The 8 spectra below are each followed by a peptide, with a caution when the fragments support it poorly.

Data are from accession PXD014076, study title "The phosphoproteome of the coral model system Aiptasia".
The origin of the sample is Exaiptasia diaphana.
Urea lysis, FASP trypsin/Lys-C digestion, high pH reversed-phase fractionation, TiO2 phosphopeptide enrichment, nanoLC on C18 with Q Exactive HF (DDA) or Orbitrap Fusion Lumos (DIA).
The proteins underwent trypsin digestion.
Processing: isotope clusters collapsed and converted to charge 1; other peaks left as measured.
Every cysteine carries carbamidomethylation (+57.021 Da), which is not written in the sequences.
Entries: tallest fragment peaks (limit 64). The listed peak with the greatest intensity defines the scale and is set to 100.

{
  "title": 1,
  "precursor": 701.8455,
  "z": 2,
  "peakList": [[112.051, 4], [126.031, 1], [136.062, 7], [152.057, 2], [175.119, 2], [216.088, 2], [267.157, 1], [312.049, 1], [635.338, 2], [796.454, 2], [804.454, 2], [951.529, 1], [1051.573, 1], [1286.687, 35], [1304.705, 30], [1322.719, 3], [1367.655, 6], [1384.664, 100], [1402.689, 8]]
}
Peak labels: 175.119 [y1+], 267.157 [b2-H2O+], 804.454 [y8+], 951.529 [y9+], 1402.689 [precursor+]
Best match: QRS(+79.97)FSTASIVAR (confidence 0.90)
PTMs: phosphorylation on S3
Elemental formula: C56H96N19O21P
Calculated mass: 1401.6766 Da
Precursor error: -0.1 ppm
Protein match: Uncharacterized protein (A0A913XV18)
Residues whose order the peaks leave open: Q1-S3, S5-A11

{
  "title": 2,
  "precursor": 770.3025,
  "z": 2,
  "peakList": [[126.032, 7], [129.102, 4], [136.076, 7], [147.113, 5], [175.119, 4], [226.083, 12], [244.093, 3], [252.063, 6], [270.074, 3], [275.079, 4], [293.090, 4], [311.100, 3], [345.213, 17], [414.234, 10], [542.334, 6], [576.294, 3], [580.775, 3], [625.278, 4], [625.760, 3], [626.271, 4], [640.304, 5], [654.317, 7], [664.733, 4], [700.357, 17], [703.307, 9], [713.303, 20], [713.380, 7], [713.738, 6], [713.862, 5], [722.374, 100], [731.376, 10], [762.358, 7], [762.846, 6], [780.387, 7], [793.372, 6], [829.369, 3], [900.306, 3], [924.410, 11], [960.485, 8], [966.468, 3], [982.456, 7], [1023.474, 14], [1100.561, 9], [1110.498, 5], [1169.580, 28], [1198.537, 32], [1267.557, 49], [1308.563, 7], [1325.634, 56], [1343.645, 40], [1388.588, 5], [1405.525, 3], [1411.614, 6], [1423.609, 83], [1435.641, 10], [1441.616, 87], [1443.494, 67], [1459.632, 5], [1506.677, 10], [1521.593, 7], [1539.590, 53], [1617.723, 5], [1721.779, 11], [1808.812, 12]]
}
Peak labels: 129.102 [y1-H2O+], 147.113 [y1+], 244.093 [b3-H3PO4+], 345.213 [y3+], 414.234 [y4-H3PO4+], 542.334 [y5-H3PO4+], 640.304 [y5+], 900.306 [b8+], 982.456 [y8+], 1100.561 [y10-H3PO4+], 1198.537 [y10+], 1267.557 [y11-H2O+], 1539.590 [precursor+]
Best match: S(+79.97)SSTDNLDKS(+79.97)PTK (confidence 0.85); SSS(+79.97)TDNLDKS(+79.97)PTK (confidence 0.10)
The doubt is over which residue is modified.
PTMs: phosphorylation on S1 and phosphorylation on S10
Elemental formula: C55H96N16O31P2
Calculated mass: 1538.5903 Da
Precursor error: +0.1 ppm
Protein match: Shootin-1 (A0A913WSD3)
Residues whose order the peaks leave open: S1-S3, T4-D5, N6-D8, K9-S10, P11-T12

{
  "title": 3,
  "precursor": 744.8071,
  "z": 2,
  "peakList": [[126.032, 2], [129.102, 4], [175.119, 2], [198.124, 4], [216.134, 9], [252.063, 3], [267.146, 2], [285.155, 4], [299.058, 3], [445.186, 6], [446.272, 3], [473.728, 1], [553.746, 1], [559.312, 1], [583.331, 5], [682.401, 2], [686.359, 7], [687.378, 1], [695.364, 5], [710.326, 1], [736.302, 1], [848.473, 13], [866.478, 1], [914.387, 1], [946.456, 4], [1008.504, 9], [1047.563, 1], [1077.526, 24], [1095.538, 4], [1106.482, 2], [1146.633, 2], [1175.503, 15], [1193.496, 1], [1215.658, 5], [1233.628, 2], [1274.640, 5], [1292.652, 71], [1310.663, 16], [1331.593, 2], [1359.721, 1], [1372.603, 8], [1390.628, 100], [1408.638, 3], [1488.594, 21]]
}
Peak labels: 175.119 [y1+], 198.124 [b2-H3PO4+], 285.155 [b3-H3PO4+], 445.186 [b4-H3PO4+], 446.272 [y4+], 473.728 [y8++], 553.746 [y9++], 583.331 [y5+], 682.401 [y6+], 736.302 [precursor-NH3++], 848.473 [y8-H3PO4+], 946.456 [y8+], 1008.504 [y9-H3PO4+], 1095.538 [y10-H3PO4+], 1106.482 [y9+], 1175.503 [y10-H2O+]
Best match: S(+79.97)KSCPS(+79.97)VHGTLR (confidence 0.85); SKS(+79.97)CPS(+79.97)VHGTLR (confidence 0.15)
The doubt is over which residue is modified.
PTMs: phosphorylation on S1 and phosphorylation on S6
Elemental formula: C54H95N19O24P2S
Calculated mass: 1487.5993 Da
Precursor error: +0.2 ppm
Protein match: START domain-containing protein (A0A913YAM3)
Residues whose order the peaks leave open: S1-S3, P5-S6, G9-L11

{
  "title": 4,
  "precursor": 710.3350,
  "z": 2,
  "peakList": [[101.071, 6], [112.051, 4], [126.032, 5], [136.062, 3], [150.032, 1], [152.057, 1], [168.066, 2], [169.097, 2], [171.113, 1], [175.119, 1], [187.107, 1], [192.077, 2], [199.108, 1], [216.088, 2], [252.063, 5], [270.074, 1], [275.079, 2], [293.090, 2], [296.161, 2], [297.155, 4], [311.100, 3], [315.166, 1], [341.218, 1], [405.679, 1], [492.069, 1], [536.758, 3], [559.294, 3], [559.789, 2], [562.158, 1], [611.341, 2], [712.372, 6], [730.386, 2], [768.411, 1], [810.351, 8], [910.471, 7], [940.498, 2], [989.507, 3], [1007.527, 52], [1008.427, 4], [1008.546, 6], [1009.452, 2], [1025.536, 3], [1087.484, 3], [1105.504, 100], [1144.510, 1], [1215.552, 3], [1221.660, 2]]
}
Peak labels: 101.071 [Imm-Q], 169.097 [b2-H2O+], 171.113 [internal PT-CO], 175.119 [y1+], 187.107 [b2+], 199.108 [internal PT], 296.161 [internal PPT], 297.155 [b3-H2O+], 315.166 [b3+], 405.679 [y7++], 712.372 [y7-H3PO4+], 810.351 [y7+], 910.471 [y9-H3PO4+], 1007.527 [y10-H3PO4+], 1087.484 [y10-H2O+], 1105.504 [y10+], 1215.552 [y11-H2O+]
Best match: VSQPPTPSGS(+79.97)LNR (confidence 0.55); VSQPPTPS(+79.97)GSLNR (confidence 0.35)
The doubt is over which residue is modified.

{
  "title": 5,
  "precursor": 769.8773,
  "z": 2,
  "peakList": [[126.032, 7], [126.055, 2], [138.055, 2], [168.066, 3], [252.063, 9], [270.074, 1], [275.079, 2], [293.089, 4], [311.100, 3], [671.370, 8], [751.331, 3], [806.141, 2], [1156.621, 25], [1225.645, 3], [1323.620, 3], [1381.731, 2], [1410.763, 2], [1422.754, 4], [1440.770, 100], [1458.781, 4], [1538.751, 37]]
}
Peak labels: 1156.621 [y10+], 1225.645 [y11-H3PO4+], 1323.620 [y11+], 1538.751 [precursor+]
Best match: SKS(+79.97)PPERPPPPNR (confidence 0.60)

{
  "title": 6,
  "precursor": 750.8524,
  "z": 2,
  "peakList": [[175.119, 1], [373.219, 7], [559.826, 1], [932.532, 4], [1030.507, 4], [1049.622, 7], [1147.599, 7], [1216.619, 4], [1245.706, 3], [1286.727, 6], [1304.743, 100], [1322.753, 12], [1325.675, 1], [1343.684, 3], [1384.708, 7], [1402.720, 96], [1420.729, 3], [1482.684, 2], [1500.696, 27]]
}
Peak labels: 175.119 [y1+], 373.219 [y3+], 1030.507 [b9-H3PO4+], 1049.622 [y9-H3PO4+], 1147.599 [y9+], 1216.619 [y10-H3PO4+], 1500.696 [precursor+]
Best match: SVS(+79.97)PIRQLS(+79.97)PTR (confidence 0.70); S(+79.97)VSPIRQLS(+79.97)PTR (confidence 0.20)
The doubt is over which residue is modified.
Protein match: Rootletin-like coiled-coil domain-containing protein (A0A913X998)

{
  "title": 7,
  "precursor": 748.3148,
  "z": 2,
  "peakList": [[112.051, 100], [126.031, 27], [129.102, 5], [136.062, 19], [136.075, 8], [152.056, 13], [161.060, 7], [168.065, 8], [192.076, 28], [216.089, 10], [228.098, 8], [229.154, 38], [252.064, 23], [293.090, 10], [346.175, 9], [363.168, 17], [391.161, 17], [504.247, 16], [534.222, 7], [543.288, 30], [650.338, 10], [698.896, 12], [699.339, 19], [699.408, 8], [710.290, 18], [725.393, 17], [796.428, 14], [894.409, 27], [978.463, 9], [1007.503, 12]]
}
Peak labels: 129.102 [y1-H2O+], 136.075 [Imm-Y], 228.098 [b3-H3PO4+], 391.161 [b4-H3PO4+], 504.247 [y10++], 543.288 [y6+], 699.339 [precursor-H3PO4++], 710.290 [y7+], 725.393 [y8-H3PO4+], 796.428 [y9-H3PO4+], 894.409 [y9+], 1007.503 [y10+]
Best match: TGS(+79.97)YLALS(+79.97)PGQGGK (confidence 0.50); T(+79.97)GSYLALS(+79.97)PGQGGK (confidence 0.40)
The doubt is over which residue is modified.
Protein match: Potassium channel domain-containing protein (A0A913YRU6)

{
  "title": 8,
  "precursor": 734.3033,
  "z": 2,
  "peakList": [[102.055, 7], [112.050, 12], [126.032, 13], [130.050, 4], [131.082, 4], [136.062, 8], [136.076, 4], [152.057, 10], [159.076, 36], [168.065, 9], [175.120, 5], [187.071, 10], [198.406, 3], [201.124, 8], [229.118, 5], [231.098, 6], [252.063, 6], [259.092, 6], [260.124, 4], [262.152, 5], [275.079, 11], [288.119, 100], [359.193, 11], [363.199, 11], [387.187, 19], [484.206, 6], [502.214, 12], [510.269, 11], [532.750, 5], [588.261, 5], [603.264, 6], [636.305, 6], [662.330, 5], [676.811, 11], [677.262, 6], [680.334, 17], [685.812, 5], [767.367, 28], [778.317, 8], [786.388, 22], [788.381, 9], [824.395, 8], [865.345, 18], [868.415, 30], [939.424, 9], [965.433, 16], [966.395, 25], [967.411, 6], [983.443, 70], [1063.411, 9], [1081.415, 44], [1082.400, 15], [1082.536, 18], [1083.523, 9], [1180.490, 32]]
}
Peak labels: 102.055 [Imm-E], 131.082 [a2+], 159.076 [b2+], 175.120 [y1+], 187.071 [internal GE], 201.124 [internal EV-CO], 229.118 [internal EV], 260.124 [a3+], 262.152 [y2+], 288.119 [b3+], 359.193 [a4+], 363.199 [y3+], 387.187 [b4+], 484.206 [b5-H2O+], 502.214 [b5+], 510.269 [y4+], 603.264 [b6+], 677.262 [y5+], 680.334 [y6-H3PO4+], 767.367 [y7-H3PO4+], 778.317 [y6+], 865.345 [y7+], 868.415 [y8-H3PO4+], 966.395 [y8+], 983.443 [y9-H3PO4+], 1063.411 [y9-H2O+], 1081.415 [y9+], 1180.490 [y10+]
Best match: TGEVDTSTS(+79.97)FTSR (confidence 0.90); TGEVDTST(+79.97)SFTSR (confidence 0.05)
The doubt is over which residue is modified.
PTMs: phosphorylation on S9
Elemental formula: C56H91N16O28P
Calculated mass: 1466.5926 Da
Precursor error: -0.4 ppm
Residues whose order the peaks leave open: T1-G2